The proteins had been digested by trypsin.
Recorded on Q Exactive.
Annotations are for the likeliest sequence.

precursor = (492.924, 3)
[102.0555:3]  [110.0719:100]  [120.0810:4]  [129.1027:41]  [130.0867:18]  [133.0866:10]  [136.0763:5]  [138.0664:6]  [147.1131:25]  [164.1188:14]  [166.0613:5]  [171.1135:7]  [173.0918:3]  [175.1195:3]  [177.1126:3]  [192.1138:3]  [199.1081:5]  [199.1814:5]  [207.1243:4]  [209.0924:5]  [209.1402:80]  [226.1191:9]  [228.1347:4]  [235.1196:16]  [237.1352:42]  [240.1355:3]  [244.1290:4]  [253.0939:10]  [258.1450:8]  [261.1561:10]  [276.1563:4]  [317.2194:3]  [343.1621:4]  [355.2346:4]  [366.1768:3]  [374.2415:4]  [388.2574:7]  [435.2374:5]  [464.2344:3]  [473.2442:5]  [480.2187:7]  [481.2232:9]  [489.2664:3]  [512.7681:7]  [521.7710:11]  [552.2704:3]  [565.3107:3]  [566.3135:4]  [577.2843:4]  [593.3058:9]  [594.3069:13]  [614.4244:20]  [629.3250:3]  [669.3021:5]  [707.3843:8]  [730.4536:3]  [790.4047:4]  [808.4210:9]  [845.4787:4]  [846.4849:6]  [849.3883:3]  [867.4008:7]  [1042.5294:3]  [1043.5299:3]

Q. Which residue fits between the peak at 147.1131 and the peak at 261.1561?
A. The gap amounts to 114.0430; the matching residue is asparagine (N) at residue mass 114.0429.

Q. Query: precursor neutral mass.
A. That works out to 1475.750 Da: (m/z − 1.00728) × 3.

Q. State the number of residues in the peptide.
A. The peptide is 13 residues long.

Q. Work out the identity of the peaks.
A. y1 (147.1131), y2 (261.1561), y3 (374.2415), y4 (489.2664), y7 (808.4210), y8²⁺ (473.2442), y9 (1042.5294), y9²⁺ (521.7710), b2 (237.1352), b4 (435.2374), b10²⁺ (552.2704), y1-H2O (129.1027), y1-NH3 (130.0867), y2-NH3 (244.1290), y7-H2O (790.4047), y8-H2O²⁺ (464.2344), y9-H2O²⁺ (512.7681), a2 (209.1402), int. PT-CO (171.1135), int. TA (173.0918), int. PT (199.1081), int. PH-CO (207.1243), int. LN (228.1347), int. PH (235.1196), int. DLN (343.1621), int. PHTAFD (669.3021), immonium H (110.0719), immonium F (120.0810), y9 isotope (1043.5299)

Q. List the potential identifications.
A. HVPTPHTAFDLNK, probability 0.99